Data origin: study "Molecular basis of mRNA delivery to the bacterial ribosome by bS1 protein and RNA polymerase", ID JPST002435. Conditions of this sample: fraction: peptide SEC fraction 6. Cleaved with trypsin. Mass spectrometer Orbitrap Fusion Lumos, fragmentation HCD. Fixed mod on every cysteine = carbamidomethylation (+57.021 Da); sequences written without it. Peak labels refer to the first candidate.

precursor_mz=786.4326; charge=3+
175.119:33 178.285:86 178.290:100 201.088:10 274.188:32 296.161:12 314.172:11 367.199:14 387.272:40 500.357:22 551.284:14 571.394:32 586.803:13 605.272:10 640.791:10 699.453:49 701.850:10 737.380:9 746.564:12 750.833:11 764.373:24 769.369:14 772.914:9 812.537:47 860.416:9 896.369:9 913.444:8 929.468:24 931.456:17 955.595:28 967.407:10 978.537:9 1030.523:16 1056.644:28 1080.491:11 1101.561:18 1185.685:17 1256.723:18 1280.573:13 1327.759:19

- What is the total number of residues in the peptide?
  Number of residues: 22.

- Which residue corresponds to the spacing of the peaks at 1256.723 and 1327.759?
  Subtraction gives 71.036, which matches the residue mass of alanine (A) (71.037).

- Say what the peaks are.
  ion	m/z
y1	175.12
b2	201.09
y2	274.19
b3-18	296.16
b3	314.17
b4-18	367.20
y3	387.27
y4	500.36
y5	571.39
y6	699.45
y7	812.54
b8	860.42
b9-18	913.44
b9	931.46
y8	955.60
y18-17^2+	978.54
b10	1030.52
y9	1056.64
b11	1101.56
y10	1185.69
y11	1256.72
y12	1327.76

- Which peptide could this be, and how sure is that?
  {"EALAFEQAAVAAETE[+14.0157]LQALLVR": 0.90}

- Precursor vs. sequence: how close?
  The error is +5.1 ppm, given a calculated m/z of 786.4286.

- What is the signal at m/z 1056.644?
  The peak at m/z 1056.644 is assigned to y9, which represents the last 9 residues (TELQALLVR), charge 1+.

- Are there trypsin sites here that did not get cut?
  No missed cleavages.